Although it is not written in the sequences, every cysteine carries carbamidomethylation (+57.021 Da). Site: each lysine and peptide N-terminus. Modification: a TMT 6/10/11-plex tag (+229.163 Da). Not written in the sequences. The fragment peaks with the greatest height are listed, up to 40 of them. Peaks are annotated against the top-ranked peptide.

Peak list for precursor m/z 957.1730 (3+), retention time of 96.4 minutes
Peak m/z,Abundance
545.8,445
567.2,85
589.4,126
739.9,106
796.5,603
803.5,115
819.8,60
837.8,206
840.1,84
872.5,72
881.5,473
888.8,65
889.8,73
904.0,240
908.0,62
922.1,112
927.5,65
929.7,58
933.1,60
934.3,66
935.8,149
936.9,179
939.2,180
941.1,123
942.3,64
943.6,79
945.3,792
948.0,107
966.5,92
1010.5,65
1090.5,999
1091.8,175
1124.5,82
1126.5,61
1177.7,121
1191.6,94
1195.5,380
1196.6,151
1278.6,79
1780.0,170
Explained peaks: 1090.5 [y8] | 545.8 [y8^2+] | 1191.6 [y9 +T] | 1278.6 [y10 +S] | 837.8 [y14^2+] | 803.5 [b5] | 966.5 [b6 +Y] | 1124.5 [b8 +GT] | 1195.5 [b9 +A] | 739.9 [b12^2+ +PEG] | 796.5 [b13^2+ +L] | 840.1 [b14^2+ +S] | 1780.0 [b15 +T] | 939.2 [b16^2+ +P] | 943.6 [y17-H2O^2+] | 1177.7 [b9-H2O] | 881.5 [b15-H2O^2+]
Putative peptide: FTLVLYGTAPEGLSTPPESSGCK
Match probability: 90%
Chemical formula: C123[13C]8H207N27[15N]2O40S
Mass error: -0.5 ppm
Neutral mass: 2868.497 Da
Residues the ladder does not order: F1-L5, G7-T8, P10-G12, P17-K23

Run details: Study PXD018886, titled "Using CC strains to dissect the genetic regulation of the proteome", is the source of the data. Organism(s): Mus musculus. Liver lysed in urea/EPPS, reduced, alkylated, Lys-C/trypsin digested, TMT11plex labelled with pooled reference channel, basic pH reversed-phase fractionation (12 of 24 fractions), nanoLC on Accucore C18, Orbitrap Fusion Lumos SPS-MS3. Sample details: material: liver; strain: Collaborative Cross inbred strains (mixed); mixed: 10 Collaborative Cross mice of both sexes plus pooled reference channel. Proteins were subjected to digestion with trypsin. Fragment spectra were generated by CID and measured on Orbitrap Fusion Lumos. The fragment scans are low resolution (about ±0.5 m/z).